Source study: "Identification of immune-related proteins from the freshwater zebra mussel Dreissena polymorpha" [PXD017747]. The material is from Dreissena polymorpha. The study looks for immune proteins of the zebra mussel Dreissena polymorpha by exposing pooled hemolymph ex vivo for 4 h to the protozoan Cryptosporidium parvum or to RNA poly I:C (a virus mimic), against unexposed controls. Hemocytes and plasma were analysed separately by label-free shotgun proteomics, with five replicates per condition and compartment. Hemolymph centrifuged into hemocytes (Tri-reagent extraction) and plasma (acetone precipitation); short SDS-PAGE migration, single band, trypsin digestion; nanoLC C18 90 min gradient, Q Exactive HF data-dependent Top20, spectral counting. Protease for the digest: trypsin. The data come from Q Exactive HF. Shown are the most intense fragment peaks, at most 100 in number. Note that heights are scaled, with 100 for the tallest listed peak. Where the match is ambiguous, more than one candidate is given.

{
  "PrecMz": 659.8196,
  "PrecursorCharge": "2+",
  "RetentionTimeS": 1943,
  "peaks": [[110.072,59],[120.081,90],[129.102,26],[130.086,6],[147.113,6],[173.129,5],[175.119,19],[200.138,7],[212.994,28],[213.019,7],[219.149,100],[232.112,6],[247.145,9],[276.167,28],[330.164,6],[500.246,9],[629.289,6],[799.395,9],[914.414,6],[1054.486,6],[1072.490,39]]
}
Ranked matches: {"FVGTDGIEHTDK": "99%"}
Formula: C57H87N15O21
Error: +3.4 ppm
Intensity explained: 78%
Precursor neutral mass: 1317.625 Da
Stretches of unproven order: F1-V2, G3-T4, G6-I7, H9-D11
Assignments: 110.072 (imm. H), 120.081 (imm. F), 129.102 (y(1)-H2O), 130.086 (y(1)-NH3), 147.113 (y(1)), 219.149 (a(2)), 247.145 (b(2)), 500.246 (y(4)), 629.289 (y(5)), 799.395 (y(7)), 914.414 (y(8)), 1054.486 (y(10)-H2O), 1072.490 (y(10))